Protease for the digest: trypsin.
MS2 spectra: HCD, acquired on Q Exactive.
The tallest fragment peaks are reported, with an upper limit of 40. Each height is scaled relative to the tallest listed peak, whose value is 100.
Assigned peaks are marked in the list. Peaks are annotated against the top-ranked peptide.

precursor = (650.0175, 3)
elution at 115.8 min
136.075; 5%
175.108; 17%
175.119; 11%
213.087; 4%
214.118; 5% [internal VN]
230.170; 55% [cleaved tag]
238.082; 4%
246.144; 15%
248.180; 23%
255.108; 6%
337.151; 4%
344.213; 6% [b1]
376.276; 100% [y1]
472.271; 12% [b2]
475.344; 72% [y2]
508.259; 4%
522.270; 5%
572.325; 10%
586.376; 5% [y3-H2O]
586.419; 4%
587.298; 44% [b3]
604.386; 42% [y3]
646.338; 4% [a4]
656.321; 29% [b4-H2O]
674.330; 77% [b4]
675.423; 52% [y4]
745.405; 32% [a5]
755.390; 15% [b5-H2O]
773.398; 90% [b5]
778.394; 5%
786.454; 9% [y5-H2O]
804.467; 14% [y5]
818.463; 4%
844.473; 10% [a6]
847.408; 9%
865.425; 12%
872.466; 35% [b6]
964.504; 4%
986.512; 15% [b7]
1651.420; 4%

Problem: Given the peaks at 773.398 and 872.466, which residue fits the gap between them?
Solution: The distance between the peaks is 99.068, which fits the residue mass of valine (V), 99.068.

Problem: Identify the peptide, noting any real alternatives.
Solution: [TMT6plex]-NQDSVVNGTEAEVK[TMT6plex] [0.99]

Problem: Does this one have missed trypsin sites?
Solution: Missed sites: 0.

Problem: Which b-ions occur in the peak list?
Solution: b1, b2, b3, b4, b5, b6 and b7.